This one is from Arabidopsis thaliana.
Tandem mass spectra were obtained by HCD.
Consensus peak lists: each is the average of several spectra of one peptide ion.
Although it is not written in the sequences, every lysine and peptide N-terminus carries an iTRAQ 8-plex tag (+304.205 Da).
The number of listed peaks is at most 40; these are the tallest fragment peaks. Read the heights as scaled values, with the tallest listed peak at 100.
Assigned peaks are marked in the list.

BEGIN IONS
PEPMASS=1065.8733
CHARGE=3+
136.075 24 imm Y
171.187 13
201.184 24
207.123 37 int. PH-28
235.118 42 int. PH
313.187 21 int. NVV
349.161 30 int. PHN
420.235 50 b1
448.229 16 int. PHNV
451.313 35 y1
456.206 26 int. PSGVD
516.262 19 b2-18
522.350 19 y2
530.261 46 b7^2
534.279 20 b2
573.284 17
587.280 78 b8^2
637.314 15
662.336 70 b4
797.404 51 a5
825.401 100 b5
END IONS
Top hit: N[Deamidated]NAGYPHNVVFDEDEIPSGVDVAK (prob. 80%); NN[Deamidated]AGYPHNVVFDEDEIPSGVDVAK (prob. 10%)
Localization is not certain.
From protein: Plastocyanin major isoform, chloroplastic (DRT112, P42699); Residues: 99-122; Taxon: Arabidopsis thaliana